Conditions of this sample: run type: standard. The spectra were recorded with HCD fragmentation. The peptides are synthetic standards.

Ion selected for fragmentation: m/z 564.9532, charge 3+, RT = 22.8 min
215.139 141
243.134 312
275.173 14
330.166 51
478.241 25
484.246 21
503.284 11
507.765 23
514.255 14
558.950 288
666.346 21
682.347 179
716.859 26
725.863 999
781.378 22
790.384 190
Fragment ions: 215.14 is a2; 243.13 is b2; 275.17 is y2; 330.17 is b3; 484.25 is y12(3+); 503.28 is y4; 514.26 is b9(2+); 558.95 is precursor-18(3+); 666.35 is y5; 682.35 is y11(2+); 716.86 is y12-18(2+); 725.86 is y12(2+); 781.38 is y13-18(2+); 790.38 is y13(2+)
Candidate: IESPERTDVYVEQK
Confidence: 0.90
Other candidates: -
Modifications: none | Calculated monoisotopic mass: 1691.8366 Da | Mass error: +0.7 ppm | Share of listed intensity explained: 98% | Order not shown by the fragments: P4-V9, V11-E12, Q13-K14